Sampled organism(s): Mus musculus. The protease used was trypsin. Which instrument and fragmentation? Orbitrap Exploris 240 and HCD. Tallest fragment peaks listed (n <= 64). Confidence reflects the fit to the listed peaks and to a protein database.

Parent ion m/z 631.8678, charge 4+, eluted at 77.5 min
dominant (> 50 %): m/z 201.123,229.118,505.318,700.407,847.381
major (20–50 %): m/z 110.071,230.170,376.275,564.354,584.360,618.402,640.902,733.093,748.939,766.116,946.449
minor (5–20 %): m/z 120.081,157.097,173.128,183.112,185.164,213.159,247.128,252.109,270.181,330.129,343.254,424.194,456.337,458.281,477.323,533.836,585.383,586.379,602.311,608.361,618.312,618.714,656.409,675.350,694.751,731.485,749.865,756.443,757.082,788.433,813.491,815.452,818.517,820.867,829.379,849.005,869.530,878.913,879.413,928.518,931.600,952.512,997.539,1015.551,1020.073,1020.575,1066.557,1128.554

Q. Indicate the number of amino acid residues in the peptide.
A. 16 amino acid residues.

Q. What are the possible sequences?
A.
1. DLVDDLK[+229.1629]SELTGK[+229.1629]FEK[+229.1629] (very strong)

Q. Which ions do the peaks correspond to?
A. 376.275: y_1; 505.318: y_2; 533.836: y_5^2; 584.360: y_6^2; 640.902: y_7^2; 748.939: y_9^2; 618.714: y_10^3; 656.409: y_11^3; 694.751: y_12^3; 733.093: y_13^3; 766.116: y_14^3; 229.118: b_2; 928.518: b_13-NH3^2; 201.123: a_2; 330.129: int VDD; 586.379: int DLK[+229.1629]; 120.081: imm(F); 230.170: intact tag

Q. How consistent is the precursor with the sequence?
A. Calculated m/z 631.8674 implies an error of +0.6 ppm.

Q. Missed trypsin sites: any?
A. Yes: after K7 and K13 (2 in all).

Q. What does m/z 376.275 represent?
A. That peak, m/z 376.275, is y_1: the last residue (K), charge 1+.